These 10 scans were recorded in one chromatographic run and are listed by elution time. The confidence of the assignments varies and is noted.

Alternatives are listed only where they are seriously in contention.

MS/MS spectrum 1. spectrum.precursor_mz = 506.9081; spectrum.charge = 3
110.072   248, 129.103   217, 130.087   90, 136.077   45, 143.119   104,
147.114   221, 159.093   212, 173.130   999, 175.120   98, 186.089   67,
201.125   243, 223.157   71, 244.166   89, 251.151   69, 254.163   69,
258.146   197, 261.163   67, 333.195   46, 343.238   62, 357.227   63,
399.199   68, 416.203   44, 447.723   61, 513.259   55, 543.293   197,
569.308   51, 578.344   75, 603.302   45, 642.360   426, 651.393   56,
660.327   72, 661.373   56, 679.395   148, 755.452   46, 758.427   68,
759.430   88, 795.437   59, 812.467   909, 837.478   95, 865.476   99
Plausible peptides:
- HLEMNPHFGSH(+57.02)R - 0.35
Precursor neutral mass: 1517.702 Da
Identified fragments: immonium H 110.07; y1 175.12; a2 223.16; b2 251.15; y6(2+) 399.20; y7(2+) 447.72; y4 513.26; y5 660.33

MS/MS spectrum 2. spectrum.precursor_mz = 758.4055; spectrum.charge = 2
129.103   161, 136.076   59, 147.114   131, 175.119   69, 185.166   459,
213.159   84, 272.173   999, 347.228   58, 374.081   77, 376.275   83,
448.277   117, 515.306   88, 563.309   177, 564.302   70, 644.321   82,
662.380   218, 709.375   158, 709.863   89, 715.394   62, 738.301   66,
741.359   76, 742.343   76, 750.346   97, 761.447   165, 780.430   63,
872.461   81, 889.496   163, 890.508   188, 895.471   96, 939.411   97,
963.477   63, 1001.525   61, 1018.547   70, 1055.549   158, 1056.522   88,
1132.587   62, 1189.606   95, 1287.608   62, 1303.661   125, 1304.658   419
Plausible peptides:
- VLNGNQ(+0.98)QVVDTSLK - 0.85
- VLNGNQQ(+0.98)VVDTSLK - 0.10
Positional isomers that this scan does not fully resolve.
Precursor neutral mass: 1514.796 Da
Identified fragments, assuming the first: y1-H2O 129.10; y1 147.11; a2 185.17; b2 213.16; y3 347.23; y4 448.28; y5 563.31; y6 662.38; y7 761.45; y8-NH3 872.46; y8 889.50; y9-NH3 1001.53; y9 1018.55; y10 1132.59; y11 1189.61; y12 1303.66

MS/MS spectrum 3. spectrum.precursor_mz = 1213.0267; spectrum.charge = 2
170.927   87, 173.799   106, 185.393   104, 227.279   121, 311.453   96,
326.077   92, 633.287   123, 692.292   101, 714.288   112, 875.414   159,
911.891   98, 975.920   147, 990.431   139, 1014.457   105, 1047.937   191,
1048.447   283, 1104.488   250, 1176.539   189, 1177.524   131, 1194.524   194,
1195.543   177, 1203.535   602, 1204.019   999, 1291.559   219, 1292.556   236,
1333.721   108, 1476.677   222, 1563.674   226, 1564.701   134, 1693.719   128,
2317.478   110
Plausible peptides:
- ESLGSEEESGKDWDELEEEAR isolated at M+1 - 0.99
Precursor neutral mass: 2424.039 Da (M+1 peak)
Identified fragments: y5 633.29; b7-H2O 714.29; y7 875.41; y16(2+) 975.92; y8 990.43; y18(2+) 1047.94; y18(2+) 13C 1048.45; y19(2+) 1104.49; y9 1176.54; parent-H2O(2+) 1203.54; parent-NH3(2+) 1204.02; y10 1291.56; y10 13C 1292.56; y12 1476.68; y13 1563.67

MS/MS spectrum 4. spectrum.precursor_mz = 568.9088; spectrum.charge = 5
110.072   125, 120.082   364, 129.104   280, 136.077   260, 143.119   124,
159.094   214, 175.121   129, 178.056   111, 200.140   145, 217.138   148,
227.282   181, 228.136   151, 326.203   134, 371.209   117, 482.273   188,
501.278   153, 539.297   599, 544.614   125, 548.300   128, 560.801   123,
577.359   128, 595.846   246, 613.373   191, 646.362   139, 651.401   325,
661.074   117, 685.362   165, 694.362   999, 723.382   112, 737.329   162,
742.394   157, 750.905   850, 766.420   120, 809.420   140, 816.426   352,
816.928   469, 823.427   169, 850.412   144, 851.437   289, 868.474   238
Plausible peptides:
- QISRPSAAGINLMIGSTRYGDGPRPPK isolated at M+1 - 0.90
Precursor neutral mass: 2839.508 Da (M+1 peak)
Identified fragments: y1-H2O 129.10; immonium Y 136.08; internal-IN-CO 200.14; internal-IN 228.14; y6(2+) 326.20; b10-H2O(2+) 482.27; b11-H2O(2+) 539.30; y15(3+) 544.61; b11(2+) 548.30; y5-NH3 577.36; b12-H2O(2+) 595.85; y6 651.40; y13-H2O(2+) 685.36; y13(2+) 694.36; b7-NH3 723.38; y14-NH3(2+) 742.39; y14(2+) 750.91; y7 766.42; y15(2+) 816.43; y15(2+) 13C 816.93; b9-NH3 851.44; b9 868.47

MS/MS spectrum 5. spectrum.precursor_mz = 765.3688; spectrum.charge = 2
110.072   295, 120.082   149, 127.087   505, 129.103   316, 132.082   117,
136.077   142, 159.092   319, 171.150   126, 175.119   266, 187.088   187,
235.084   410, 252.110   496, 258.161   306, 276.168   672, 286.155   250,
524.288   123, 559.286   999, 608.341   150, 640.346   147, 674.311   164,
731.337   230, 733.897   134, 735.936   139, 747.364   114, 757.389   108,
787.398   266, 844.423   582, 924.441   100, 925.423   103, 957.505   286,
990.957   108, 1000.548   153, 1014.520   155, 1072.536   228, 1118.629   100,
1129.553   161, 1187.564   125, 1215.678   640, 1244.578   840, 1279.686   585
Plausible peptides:
- VWDDGIID(+57.02)PADTR - 0.70
Precursor neutral mass: 1528.723 Da
Identified fragments: immonium W 159.09; y1 175.12; a2 258.16; y2 276.17; b2 286.16; y5 559.29; y6 731.34; y7 844.42; y8 957.51; y9 1014.52; y10 1129.55; y11 1244.58

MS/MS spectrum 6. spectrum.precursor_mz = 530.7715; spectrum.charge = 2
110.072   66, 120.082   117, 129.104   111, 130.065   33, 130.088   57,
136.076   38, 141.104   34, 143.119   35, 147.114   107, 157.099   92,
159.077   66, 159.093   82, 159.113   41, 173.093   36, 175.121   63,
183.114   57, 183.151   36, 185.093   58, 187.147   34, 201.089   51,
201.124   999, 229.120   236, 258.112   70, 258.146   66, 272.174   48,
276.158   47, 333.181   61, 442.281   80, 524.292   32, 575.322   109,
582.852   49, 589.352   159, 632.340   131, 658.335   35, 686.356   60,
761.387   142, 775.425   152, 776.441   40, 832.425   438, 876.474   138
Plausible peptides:
- DLAE(+57.02)WLEK - 0.70
Precursor neutral mass: 1059.528 Da
Identified fragments: y1-H2O 129.10; y1-NH3 130.09; y1 147.11; immonium W 159.09; a2 201.12; b2 229.12; internal-AE(+57.02) 258.11; y2-H2O 258.15; y2 276.16; y4 575.32; y5 761.39; y6 832.43

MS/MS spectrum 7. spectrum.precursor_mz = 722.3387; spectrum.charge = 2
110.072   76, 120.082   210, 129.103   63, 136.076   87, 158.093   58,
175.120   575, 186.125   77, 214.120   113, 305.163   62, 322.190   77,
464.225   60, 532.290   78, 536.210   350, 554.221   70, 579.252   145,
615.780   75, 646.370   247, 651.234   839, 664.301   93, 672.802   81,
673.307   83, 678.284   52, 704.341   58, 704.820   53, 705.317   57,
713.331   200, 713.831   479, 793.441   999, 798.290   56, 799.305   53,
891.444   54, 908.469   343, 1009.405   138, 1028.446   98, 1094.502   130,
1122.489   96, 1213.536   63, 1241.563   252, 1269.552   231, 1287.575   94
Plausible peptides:
- VNNADDFPNLFR + a sodium ion in place of a proton (+21.982 Da) (site open) - 0.90
Precursor neutral mass: 1442.663 Da
Identified fragments: immonium F 120.08; y1-NH3 158.09; y1 175.12; a2 186.13; b2 214.12; y2-NH3 305.16; y2 322.19; y4-NH3 532.29; b5 536.21; y10(2+) 615.78; y5 646.37; b6 651.23; y11(2+) 672.80; y11(2+) 13C 673.31; parent-H2O(2+) 713.33; parent-NH3(2+) 713.83; y6 793.44; y7-NH3 891.44; y7 908.47; b9 1009.41; y8-NH3 1028.45; b10 1122.49; y10-NH3 1213.54; a11 1241.56; b11 1269.55

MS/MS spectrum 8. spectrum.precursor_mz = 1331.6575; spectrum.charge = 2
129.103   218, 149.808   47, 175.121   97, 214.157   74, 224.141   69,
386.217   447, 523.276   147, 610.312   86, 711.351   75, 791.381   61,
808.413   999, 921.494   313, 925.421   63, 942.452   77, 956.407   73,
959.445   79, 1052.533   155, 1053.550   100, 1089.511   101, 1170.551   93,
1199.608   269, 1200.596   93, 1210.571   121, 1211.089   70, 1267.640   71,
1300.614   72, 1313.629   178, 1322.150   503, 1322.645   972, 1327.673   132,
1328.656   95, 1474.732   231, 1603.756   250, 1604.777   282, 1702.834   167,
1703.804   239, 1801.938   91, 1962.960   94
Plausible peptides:
- QLKDNTC(+57.02)VVEFQFMLPTSHPNR isolated at M+1 - 0.85
- QLKDN(+0.98)TC(+57.02)VVEFQFMLPTSHPNR - 0.10
Deamidation and a 13C precursor both add about 1 Da.
Precursor neutral mass: 2661.300 Da (M+1 peak)
Identified fragments, assuming the first: y1 175.12; a2 214.16; b2-H2O 224.14; y3 386.22; y4 523.28; y5 610.31; y6 711.35; y7-NH3 791.38; y7 808.41; y8 921.49; b8-NH3 942.45; b8 959.45; y9 1052.53; b10-NH3 1170.55; y10 1199.61; y20(2+) 1210.57; parent-H2O(2+) 1322.15; parent-NH3(2+) 1322.65; y11 1327.67; y12 1474.73; y13 1603.76; y14 1702.83; y15 1801.94

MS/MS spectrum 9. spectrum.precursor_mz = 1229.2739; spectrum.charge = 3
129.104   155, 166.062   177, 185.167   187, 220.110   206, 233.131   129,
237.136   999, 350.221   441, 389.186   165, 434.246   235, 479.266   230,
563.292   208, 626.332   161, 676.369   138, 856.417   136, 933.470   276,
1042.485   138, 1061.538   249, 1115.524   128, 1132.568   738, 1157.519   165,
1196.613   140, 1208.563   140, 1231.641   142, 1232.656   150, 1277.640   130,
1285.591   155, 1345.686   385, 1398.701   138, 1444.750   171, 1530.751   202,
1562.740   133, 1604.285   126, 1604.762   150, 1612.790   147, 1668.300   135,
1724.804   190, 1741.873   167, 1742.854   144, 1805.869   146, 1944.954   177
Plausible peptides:
- VHIEFTEGEDKITLEGPTEDVNVAQEQIEGMVK isolated at M+1 - 0.70
Precursor neutral mass: 3684.800 Da (M+1 peak)
Identified fragments: y1-H2O 129.10; b2 237.14; b3 350.22; y4 434.25; b4 479.27; y5 563.29; b5 626.33; y6 676.37; b7 856.42; y8 933.47; b9 1042.49; y9 1061.54; y10-NH3 1115.52; y10 1132.57; b10 1157.52; y11 1231.64; b11 1285.59; y12 1345.69; b12 1398.70; y13 1444.75; y30(2+) 1668.30; b15 1741.87

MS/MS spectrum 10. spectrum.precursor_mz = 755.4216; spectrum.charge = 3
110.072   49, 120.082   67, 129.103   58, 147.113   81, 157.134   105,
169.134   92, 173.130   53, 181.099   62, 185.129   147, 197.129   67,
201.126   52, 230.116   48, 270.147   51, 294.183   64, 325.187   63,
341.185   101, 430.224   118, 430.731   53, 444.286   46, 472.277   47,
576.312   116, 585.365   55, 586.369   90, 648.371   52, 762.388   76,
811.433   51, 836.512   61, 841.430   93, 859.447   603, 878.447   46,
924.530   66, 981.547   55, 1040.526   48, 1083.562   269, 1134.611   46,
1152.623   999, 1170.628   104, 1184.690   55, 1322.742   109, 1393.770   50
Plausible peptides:
- IASSIVAQTAGIPT(-18.01)LPWSGSGLR - 0.40
Precursor neutral mass: 2263.243 Da
Identified fragments: a2 157.13; internal-T(-18.01)L-CO 169.13; internal-SI-CO 173.13; internal-PT(-18.01) 181.10; b2 185.13; internal-T(-18.01)L 197.13; internal-SI 201.13; internal-QT 230.12; internal-IPT(-18.01) 294.18; b4-H2O 341.19; y8(2+) 430.22; a5 444.29; b5 472.28; y6 576.31; y7 762.39; y8-H2O 841.43; y8 859.45; b10-H2O 924.53; b11-H2O 981.55; y11-H2O 1134.61; y11 1152.62; y13 1322.74; y14 1393.77

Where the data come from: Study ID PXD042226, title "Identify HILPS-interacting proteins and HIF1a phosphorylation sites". The sample is from Homo sapiens. Experimental condition: material: RNA pull-down eluate; treatment: bait: biotinylated sense HILPS RNA. Proteolysis: trypsin. Precursors were fragmented using HCD; instrument: Q Exactive.